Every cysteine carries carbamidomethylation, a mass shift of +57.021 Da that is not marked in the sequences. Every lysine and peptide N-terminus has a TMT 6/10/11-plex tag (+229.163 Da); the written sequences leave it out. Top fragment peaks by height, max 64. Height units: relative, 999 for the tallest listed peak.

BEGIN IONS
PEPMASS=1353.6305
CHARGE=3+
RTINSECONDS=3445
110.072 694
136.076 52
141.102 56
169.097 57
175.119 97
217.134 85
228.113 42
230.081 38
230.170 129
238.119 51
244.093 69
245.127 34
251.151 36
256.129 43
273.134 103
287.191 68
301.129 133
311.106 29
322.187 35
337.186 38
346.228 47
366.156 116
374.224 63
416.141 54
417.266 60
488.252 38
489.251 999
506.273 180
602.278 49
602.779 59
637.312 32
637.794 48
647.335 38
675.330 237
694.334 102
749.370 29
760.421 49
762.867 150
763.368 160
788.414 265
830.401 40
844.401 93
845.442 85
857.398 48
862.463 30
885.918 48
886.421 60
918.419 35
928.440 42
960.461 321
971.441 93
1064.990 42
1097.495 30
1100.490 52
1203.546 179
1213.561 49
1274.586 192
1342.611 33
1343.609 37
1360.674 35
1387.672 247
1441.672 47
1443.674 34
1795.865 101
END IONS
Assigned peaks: 175.12 y1; 506.27 y4; 637.31 y5; 694.33 y6; 857.40 y7; 971.44 y8; 1100.49 y9; 1213.56 y10; 1342.61 y11; 1441.67 y12; 1795.87 y16; 287.19 b1; 374.22 b2; 489.25 b3; 675.33 b4; 788.41 b5; 845.44 b6; 960.46 b7; 1203.55 b9; 1274.59 b10; 1387.67 b11; 762.87 b12++; 844.40 b13++; 245.13 y2-NH3; 346.23 a2; 647.34 a4; 760.42 a5; 141.10 internal AP-CO; 169.10 internal AP; 238.12 internal PAS-H2O; 244.09 internal DQ; 251.15 internal IH; 256.13 internal PAS; 273.13 internal HY-CO; 301.13 internal HY; 311.11 internal YM(ox); 322.19 internal AIH; 416.14 internal GDQD; 110.07 Imm-H; 136.08 Imm-Y; 230.17 cleaved tag; 763.37 b12++ isotope; 1343.61 y11 isotope
Likeliest peptide: GSDWLGDQDAIHYM(ox)TEQAPASVVELENYGMPFSR
Probability correct: 99%
Other candidates: none found
PTMs: oxidation on M14
Chemical formula: C175[13C]4H265N44[15N]O59S2
Mass error: +0.8 ppm
Bond coverage: 23 of 33
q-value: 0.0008
Protein match: Succinate dehydrogenase [ubiquinone] flavoprotein subunit, mitochondrial (Sdha, Q8K2B3)
Residues: 129-162
Organism: Mus musculus
Observed mass: 4057.870 Da

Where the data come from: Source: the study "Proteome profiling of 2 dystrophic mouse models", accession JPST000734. The sample derives from Mus musculus. The proteins were cleaved with trypsin. Mass spectrometer: Q Exactive. Fragmentation method: HCD.